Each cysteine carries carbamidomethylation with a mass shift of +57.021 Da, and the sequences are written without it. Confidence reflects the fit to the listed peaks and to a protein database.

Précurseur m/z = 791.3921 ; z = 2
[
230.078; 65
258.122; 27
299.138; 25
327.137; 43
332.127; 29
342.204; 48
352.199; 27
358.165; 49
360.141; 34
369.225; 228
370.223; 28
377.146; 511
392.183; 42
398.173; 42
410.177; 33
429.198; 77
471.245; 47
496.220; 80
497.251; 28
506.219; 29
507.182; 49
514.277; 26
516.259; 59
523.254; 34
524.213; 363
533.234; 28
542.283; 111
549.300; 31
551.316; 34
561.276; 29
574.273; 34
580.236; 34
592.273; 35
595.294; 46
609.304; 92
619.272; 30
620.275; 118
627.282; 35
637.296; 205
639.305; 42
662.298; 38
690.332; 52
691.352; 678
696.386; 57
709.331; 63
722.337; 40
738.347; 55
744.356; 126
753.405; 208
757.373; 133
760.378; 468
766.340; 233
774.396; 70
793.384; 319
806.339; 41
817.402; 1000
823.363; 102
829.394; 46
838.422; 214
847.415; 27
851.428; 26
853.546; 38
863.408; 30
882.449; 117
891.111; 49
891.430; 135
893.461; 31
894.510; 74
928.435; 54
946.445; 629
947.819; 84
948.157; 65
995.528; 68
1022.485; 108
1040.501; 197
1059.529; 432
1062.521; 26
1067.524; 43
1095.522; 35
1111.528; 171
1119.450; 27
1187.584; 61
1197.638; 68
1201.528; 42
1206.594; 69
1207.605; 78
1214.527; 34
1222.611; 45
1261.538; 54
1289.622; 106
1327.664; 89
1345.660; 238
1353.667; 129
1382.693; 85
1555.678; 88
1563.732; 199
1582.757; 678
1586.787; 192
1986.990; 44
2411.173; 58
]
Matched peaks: 342.204 is b3; 471.245 is b4; 542.283 is b5; 691.352 is y7; 744.356 is b6; 838.422 is y8; 891.430 is b7; 1022.485 is y9-H2O; 1040.501 is y9; 1111.528 is y10; 1353.667 is y12
Sequence: LDLEAW(+15.99)FPGSGAFR
Assignment confidence: 0.40
Other contenders: something unlisted (confidence 0.60)
Precursor neutral mass: 1580.770 Da

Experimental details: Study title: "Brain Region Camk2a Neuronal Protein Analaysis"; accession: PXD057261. Taxonomy: Mus musculus. The sample: extract: BONCAT-labelled protein enrichment (DBCO beads). Proteolysis was carried out with trypsin. MS instrument: timsTOF Pro.